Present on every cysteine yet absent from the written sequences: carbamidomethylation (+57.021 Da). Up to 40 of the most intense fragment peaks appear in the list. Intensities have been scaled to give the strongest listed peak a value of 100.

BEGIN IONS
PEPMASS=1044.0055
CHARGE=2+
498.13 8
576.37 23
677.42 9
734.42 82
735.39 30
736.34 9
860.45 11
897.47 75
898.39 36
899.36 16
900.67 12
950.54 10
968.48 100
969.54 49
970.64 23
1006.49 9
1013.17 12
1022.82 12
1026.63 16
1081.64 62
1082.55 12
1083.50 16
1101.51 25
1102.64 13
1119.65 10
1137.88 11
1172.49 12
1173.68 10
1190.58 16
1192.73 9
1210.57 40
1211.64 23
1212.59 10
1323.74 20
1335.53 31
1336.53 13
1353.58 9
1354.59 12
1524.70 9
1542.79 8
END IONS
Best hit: TSVSGNW(diox)IEIAYGTSSGAVR
Probability: 35%
Lower-ranked matches: another sequence or form, 65%
Precursor neutral mass: 2085.996 Da
Interpreted peaks:
576.37	y6
677.42	y7
734.42	y8
897.47	y9
968.48	y10
1081.64	y11
1210.57	y12
1323.74	y13
900.67	y17²⁺
1006.49	b9
1119.65	b10
1190.58	b11
1353.58	b12
1192.73	y12-H2O
1524.70	y14-NH3
860.45	b8-NH3
1101.51	b10-H2O
1172.49	b11-H2O
735.39	y8 iso1
898.39	y9 iso1
969.54	y10 iso1
1082.55	y11 iso1
1102.64	b10-H2O iso1
1173.68	b11-H2O iso1
1211.64	y12 iso1

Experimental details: This one is from Homo sapiens. The study asks how the paralogous pseudokinases NRBP1 and NRBP2 regulate LINE1 retrotransposition. Endogenous NRBP1/2 was immunoprecipitated from MCF-7 cells with an antibody recognising both proteins and compared with a normal rabbit IgG control, in three replicates, to define the interactome. Recorded for this sample: strain: MCF-7; material: cells; extract: immunoprecipitate, in-gel trypsin digest. Digestion protease: trypsin. Low-resolution MS/MS; allow 0.5 m/z on fragment masses.